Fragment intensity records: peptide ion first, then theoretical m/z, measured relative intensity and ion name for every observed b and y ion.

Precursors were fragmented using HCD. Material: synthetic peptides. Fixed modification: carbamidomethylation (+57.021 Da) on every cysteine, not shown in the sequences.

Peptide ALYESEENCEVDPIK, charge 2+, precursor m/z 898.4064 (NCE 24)
pico m/z 147.113, int. 170 <y1>
pico m/z 185.128, int. 300 <b2>
pico m/z 260.197, int. 30 <y2>
pico m/z 348.192, int. 440 <b3>
pico m/z 357.250, int. 810 <y3>
pico m/z 472.277, int. 660 <y4>
pico m/z 477.234, int. 270 <b4>
pico m/z 564.266, int. 90 <b5>
pico m/z 571.345, int. 150 <y5>
pico m/z 660.293, int. 90 <y11++>
pico m/z 693.309, int. 90 <b6>
pico m/z 700.388, int. 150 <y6>
pico m/z 724.814, int. 80 <y12++>
pico m/z 806.346, int. 750 <y13++>
pico m/z 822.352, int. 110 <b7>
pico m/z 860.418, int. 230 <y7>
pico m/z 862.888, int. 40 <y14++>
pico m/z 936.395, int. 60 <b8>
pico m/z 974.461, int. 480 <y8>
pico m/z 1096.425, int. 60 <b9>
pico m/z 1103.504, int. 490 <y9>
pico m/z 1225.468, int. 60 <b10>
pico m/z 1232.546, int. 370 <y10>
pico m/z 1319.578, int. 1000 <y11>
pico m/z 1324.536, int. 90 <b11>
pico m/z 1439.563, int. 120 <b12>
pico m/z 1448.621, int. 480 <y12>
pico m/z 1611.684, int. 210 <y13>
pico m/z 1649.700, int. 30 <b14>

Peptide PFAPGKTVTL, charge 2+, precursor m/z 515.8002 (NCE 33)
pico m/z 132.102, int. 69 <y1>
pico m/z 233.150, int. 184 <y2>
pico m/z 245.128, int. 1000 <b2>
pico m/z 316.166, int. 448 <b3>
pico m/z 350.195, int. 23 <b7++>
pico m/z 358.221, int. 126 <y7++>
pico m/z 399.729, int. 11 <b8++>
pico m/z 470.240, int. 11 <b5>
pico m/z 561.361, int. 46 <y5>
pico m/z 598.335, int. 34 <b6>
pico m/z 618.382, int. 80 <y6>
pico m/z 699.382, int. 34 <b7>
pico m/z 715.435, int. 793 <y7>
pico m/z 786.472, int. 414 <y8>
pico m/z 798.451, int. 34 <b8>
pico m/z 899.499, int. 11 <b9>
pico m/z 933.540, int. 92 <y9>

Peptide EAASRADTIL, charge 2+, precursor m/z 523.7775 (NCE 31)
pico m/z 132.102, int. 494 <y1>
pico m/z 201.087, int. 101 <b2>
pico m/z 245.186, int. 112 <y2>
pico m/z 515.257, int. 34 <b5>
pico m/z 701.321, int. 247 <b7>
pico m/z 775.431, int. 90 <y7>
pico m/z 802.369, int. 1000 <b8>
pico m/z 846.468, int. 303 <y8>
pico m/z 915.453, int. 326 <b9>
pico m/z 917.505, int. 56 <y9>

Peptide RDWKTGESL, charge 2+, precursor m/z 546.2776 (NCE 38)
pico m/z 132.102, int. 730 <y1>
pico m/z 219.134, int. 930 <y2>
pico m/z 272.135, int. 1000 <b2>
pico m/z 344.182, int. 100 <b5++>
pico m/z 372.693, int. 120 <b6++>
pico m/z 437.214, int. 170 <b7++>
pico m/z 458.215, int. 720 <b3>
pico m/z 480.730, int. 270 <b8++>
pico m/z 586.310, int. 750 <b4>
pico m/z 634.341, int. 160 <y6>
pico m/z 687.357, int. 110 <b5>
pico m/z 744.379, int. 270 <b6>
pico m/z 873.421, int. 260 <b7>

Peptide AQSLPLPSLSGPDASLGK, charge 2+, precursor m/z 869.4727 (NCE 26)
pico m/z 200.103, int. 190 <b2>
pico m/z 204.134, int. 30 <y2>
pico m/z 287.135, int. 270 <b3>
pico m/z 317.218, int. 20 <y3>
pico m/z 400.219, int. 140 <b4>
pico m/z 404.250, int. 30 <y4>
pico m/z 475.287, int. 20 <y5>
pico m/z 497.272, int. 40 <b5>
pico m/z 564.798, int. 190 <y12++>
pico m/z 610.356, int. 120 <b6>
pico m/z 669.867, int. 350 <y14++>
pico m/z 687.367, int. 30 <y7>
pico m/z 726.409, int. 120 <y15++>
pico m/z 744.389, int. 80 <y8>
pico m/z 769.925, int. 30 <y16++>
pico m/z 831.421, int. 100 <y9>
pico m/z 907.525, int. 10 <b9>
pico m/z 944.505, int. 40 <y10>
pico m/z 994.557, int. 10 <b10>
pico m/z 1031.537, int. 30 <y11>
pico m/z 1128.589, int. 710 <y12>
pico m/z 1241.674, int. 50 <y13>
pico m/z 1338.726, int. 1000 <y14>
pico m/z 1451.810, int. 20 <y15>
pico m/z 1538.842, int. 50 <y16>

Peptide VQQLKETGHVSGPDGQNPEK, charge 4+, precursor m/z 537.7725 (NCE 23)
pico m/z 147.113, int. 222 <y1>
pico m/z 228.134, int. 167 <b2>
pico m/z 244.129, int. 56 <y4++>
pico m/z 373.208, int. 833 <y3>
pico m/z 374.208, int. 167 <b10+++>
pico m/z 442.709, int. 167 <y8++>
pico m/z 471.220, int. 222 <y9++>
pico m/z 487.251, int. 944 <y4>
pico m/z 492.920, int. 556 <b14+++>
pico m/z 511.275, int. 222 <b9++>
pico m/z 511.927, int. 556 <b15+++>
pico m/z 554.613, int. 167 <b16+++>
pico m/z 592.627, int. 56 <b17+++>
pico m/z 604.325, int. 56 <b11++>
pico m/z 615.310, int. 56 <y5>
pico m/z 632.836, int. 1000 <b12++>
pico m/z 672.331, int. 333 <y6>
pico m/z 683.671, int. 278 <y19+++>
pico m/z 738.876, int. 667 <b14++>
pico m/z 767.386, int. 500 <b15++>
pico m/z 787.358, int. 222 <y7>
pico m/z 831.416, int. 444 <b16++>
pico m/z 888.437, int. 167 <b17++>

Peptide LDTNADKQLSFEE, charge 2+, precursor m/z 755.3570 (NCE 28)
pico m/z 148.060, int. 786 <y1>
pico m/z 229.118, int. 1000 <b2>
pico m/z 330.166, int. 322 <b3>
pico m/z 424.171, int. 750 <y3>
pico m/z 443.717, int. 71 <b8++>
pico m/z 444.209, int. 179 <b4>
pico m/z 500.259, int. 71 <b9++>
pico m/z 511.203, int. 322 <y4>
pico m/z 515.246, int. 428 <b5>
pico m/z 543.775, int. 250 <b10++>
pico m/z 590.778, int. 36 <y10++>
pico m/z 617.309, int. 107 <b11++>
pico m/z 624.288, int. 143 <y5>
pico m/z 630.273, int. 322 <b6>
pico m/z 641.302, int. 107 <y11++>
pico m/z 681.830, int. 179 <b12++>
pico m/z 752.346, int. 71 <y6>
pico m/z 758.368, int. 179 <b7>
pico m/z 880.441, int. 179 <y7>
pico m/z 886.427, int. 464 <b8>
pico m/z 995.468, int. 393 <y8>
pico m/z 999.511, int. 786 <b9>
pico m/z 1066.505, int. 322 <y9>
pico m/z 1086.543, int. 643 <b10>
pico m/z 1180.548, int. 250 <y10>
pico m/z 1233.611, int. 428 <b11>
pico m/z 1281.596, int. 179 <y11>
pico m/z 1362.654, int. 107 <b12>
pico m/z 1396.623, int. 107 <y12>

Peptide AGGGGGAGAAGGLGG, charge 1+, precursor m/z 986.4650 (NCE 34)
pico m/z 129.066, int. 90 <b2>
pico m/z 133.061, int. 50 <y2>
pico m/z 186.087, int. 290 <b3>
pico m/z 243.109, int. 440 <b4>
pico m/z 246.145, int. 190 <y3>
pico m/z 300.130, int. 560 <b5>
pico m/z 303.166, int. 80 <y4>
pico m/z 357.152, int. 850 <b6>
pico m/z 360.188, int. 240 <y5>
pico m/z 428.189, int. 690 <b7>
pico m/z 431.225, int. 270 <y6>
pico m/z 485.210, int. 850 <b8>
pico m/z 502.262, int. 140 <y7>
pico m/z 556.247, int. 1000 <b9>
pico m/z 559.283, int. 230 <y8>
pico m/z 627.284, int. 360 <b10>
pico m/z 630.321, int. 70 <y9>
pico m/z 684.306, int. 140 <b11>
pico m/z 687.342, int. 50 <y10>
pico m/z 741.327, int. 270 <b12>
pico m/z 744.363, int. 30 <y11>
pico m/z 801.385, int. 20 <y12>
pico m/z 854.411, int. 110 <b13>
pico m/z 858.406, int. 20 <y13>
pico m/z 911.433, int. 20 <b14>
pico m/z 915.428, int. 20 <y14>

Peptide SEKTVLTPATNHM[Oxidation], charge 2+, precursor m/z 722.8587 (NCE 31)
pico m/z 166.053, int. 303 <y1>
pico m/z 217.082, int. 76 <b2>
pico m/z 303.112, int. 167 <y2>
pico m/z 345.177, int. 151 <b3>
pico m/z 417.155, int. 61 <y3>
pico m/z 446.225, int. 409 <b4>
pico m/z 518.203, int. 106 <y4>
pico m/z 545.293, int. 242 <b5>
pico m/z 589.240, int. 45 <y5>
pico m/z 614.821, int. 258 <y11++>
pico m/z 686.293, int. 1000 <y6>
pico m/z 759.425, int. 212 <b7>
pico m/z 787.340, int. 545 <y7>
pico m/z 900.424, int. 515 <y8>
pico m/z 999.493, int. 288 <y9>
pico m/z 1100.541, int. 364 <y10>
pico m/z 1142.605, int. 45 <b11>